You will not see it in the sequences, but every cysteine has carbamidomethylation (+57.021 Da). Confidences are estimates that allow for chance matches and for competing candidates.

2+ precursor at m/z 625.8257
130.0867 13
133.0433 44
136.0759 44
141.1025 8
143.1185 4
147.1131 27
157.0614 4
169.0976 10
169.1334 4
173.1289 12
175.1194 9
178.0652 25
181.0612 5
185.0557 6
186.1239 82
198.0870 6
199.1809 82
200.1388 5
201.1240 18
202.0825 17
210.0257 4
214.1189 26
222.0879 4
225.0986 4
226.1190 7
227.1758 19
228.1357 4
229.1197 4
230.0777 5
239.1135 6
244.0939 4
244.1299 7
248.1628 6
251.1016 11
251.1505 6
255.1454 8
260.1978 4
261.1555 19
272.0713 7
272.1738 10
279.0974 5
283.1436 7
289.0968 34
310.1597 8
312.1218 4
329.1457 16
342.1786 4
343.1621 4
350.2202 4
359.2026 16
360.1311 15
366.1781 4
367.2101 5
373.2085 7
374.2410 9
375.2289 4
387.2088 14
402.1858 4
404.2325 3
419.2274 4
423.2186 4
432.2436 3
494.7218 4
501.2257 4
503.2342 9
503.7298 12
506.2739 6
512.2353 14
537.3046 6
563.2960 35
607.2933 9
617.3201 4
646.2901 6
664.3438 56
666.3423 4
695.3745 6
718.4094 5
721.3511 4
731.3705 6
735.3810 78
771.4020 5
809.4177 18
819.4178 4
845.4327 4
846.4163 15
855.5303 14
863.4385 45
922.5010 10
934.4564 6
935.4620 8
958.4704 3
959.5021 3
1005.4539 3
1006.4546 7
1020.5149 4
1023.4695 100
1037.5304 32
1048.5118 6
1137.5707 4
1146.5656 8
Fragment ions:
147.1131 y1
261.1555 y2
374.2410 y3
537.3046 y4
695.3745 y6
809.4177 y7
922.5010 y8
1037.5304 y9
214.1189 b2
329.1457 b3
130.0867 y1-NH3
244.1299 y2-NH3
312.1218 b3-NH3
186.1239 a2
343.1621 internal DIN
136.0759 imm. Y
Putative peptide: NVDINASYINK, probability 98%
Mods: none
Precursor error: +5.3 ppm
Matched intensity: 24%
Backbone bonds with an ion: 8 of 10
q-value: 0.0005
Measured neutral mass: 1249.637 Da
Stretches of unproven order: N1-V2, A6-S7
Likely co-fragmented peptide: LICQATGFSPR, charge 2, m/z 625.32; its peaks: y1 175.1194, b2 227.1758, y2 272.1738, y3 359.2026, b3 387.2088, y4 506.2739, y5 563.2960, y6 664.3438, y7 735.3810, y8 863.4385, y9 1023.4695

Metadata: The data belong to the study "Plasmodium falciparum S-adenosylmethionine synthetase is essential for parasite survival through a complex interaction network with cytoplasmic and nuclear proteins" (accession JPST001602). Experimental condition: organism: Plasmodium falciparum; strain: NF54; extract: streptavidin pull-down of biotinylated proteins; method: nanoLC-MS/MS Orbitrap Exploris 480 DDA positive mode. enzyme=trypsin. The peptide ions were fragmented by HCD.